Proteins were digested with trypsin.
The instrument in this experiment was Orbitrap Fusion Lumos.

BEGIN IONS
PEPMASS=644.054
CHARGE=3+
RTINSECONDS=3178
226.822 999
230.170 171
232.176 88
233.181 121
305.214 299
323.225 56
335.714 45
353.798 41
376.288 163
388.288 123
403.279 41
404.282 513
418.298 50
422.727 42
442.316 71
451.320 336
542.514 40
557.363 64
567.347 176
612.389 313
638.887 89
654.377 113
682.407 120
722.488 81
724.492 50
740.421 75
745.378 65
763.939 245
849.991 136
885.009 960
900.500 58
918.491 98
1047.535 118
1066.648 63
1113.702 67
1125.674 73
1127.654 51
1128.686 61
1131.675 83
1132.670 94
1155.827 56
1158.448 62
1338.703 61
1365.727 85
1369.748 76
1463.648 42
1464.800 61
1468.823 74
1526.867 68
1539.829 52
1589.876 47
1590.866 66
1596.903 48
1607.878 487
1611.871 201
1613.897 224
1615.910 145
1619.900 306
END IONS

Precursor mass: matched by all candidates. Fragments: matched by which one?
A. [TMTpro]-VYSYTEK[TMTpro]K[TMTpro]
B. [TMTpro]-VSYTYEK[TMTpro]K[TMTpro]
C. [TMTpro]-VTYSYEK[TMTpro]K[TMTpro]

Candidate A: [TMTpro]-VYSYTEK[TMTpro]K[TMTpro].

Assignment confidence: 0.99
Ions assigned: 305.21 tag ion, 376.29 a(1), 404.28 b(1), 442.32 y(2)^2, 451.32 y(1), 557.36 y(4)^2, 567.35 b(2), 638.89 y(5)^2, 654.38 b(3), 682.41 y(6)^2, 740.42 b(7)^2, 763.94 y(7)^2, 918.49 b(5), 1047.54 b(6), 1113.70 y(4), 1526.87 y(7)